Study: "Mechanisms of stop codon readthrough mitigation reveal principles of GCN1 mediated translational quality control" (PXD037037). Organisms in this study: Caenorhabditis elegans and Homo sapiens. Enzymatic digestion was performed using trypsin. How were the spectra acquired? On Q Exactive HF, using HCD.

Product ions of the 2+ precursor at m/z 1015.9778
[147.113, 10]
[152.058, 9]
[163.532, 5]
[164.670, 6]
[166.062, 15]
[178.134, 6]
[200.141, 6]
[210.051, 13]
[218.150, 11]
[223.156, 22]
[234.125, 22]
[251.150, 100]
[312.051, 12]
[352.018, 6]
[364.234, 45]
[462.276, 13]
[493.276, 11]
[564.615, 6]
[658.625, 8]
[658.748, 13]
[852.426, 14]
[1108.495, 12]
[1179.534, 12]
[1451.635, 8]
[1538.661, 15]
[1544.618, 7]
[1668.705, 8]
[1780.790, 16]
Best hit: LHIESSNAANENSSDMLAK (99%)
Elemental formula: C82H135N25O33S
Precursor error: +1.8 ppm
Bond coverage: 9 of 18
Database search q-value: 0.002
Source protein: Histone deacetylase 1 (hda-1, O17695)
Position in protein: 347-365
Protein's organism: Caenorhabditis elegans
Residues the ladder does not order: L1-H2, S6-A8, N10-D15, M16-L17
Peaks accounted for: 147.113 [y1], 218.150 [y2], 462.276 [y4], 1108.495 [y10], 1179.534 [y11], 1451.635 [y14], 1538.661 [y15], 1780.790 [y17], 251.150 [b2], 364.234 [b3], 493.276 [b4], 852.426 [b8], 200.141 [y2-H2O], 223.156 [a2]